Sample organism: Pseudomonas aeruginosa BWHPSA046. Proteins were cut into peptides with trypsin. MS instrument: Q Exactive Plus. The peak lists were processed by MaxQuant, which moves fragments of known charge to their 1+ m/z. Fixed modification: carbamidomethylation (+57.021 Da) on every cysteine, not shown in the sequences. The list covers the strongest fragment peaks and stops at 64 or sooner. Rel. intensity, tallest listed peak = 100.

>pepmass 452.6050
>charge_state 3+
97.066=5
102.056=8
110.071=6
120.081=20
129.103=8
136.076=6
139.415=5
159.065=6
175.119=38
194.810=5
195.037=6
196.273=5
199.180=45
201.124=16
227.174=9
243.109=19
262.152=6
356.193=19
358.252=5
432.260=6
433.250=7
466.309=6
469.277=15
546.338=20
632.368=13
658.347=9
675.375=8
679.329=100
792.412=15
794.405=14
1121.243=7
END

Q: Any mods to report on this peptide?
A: Yes, it is modified: carbamylation on K9.

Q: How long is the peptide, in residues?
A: Peptide length = 11 residues.

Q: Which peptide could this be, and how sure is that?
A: IINQLVELK(carb)SR (confidence 0.90)

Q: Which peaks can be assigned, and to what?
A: 102.056: immonium E | 175.119: y1 | 199.180: a2 | 227.174: b2 | 262.152: y2 | 356.193: internal INQ | 433.250: y3 | 469.277: b4 | 546.338: y4 | 658.347: y5-NH3 | 675.375: y5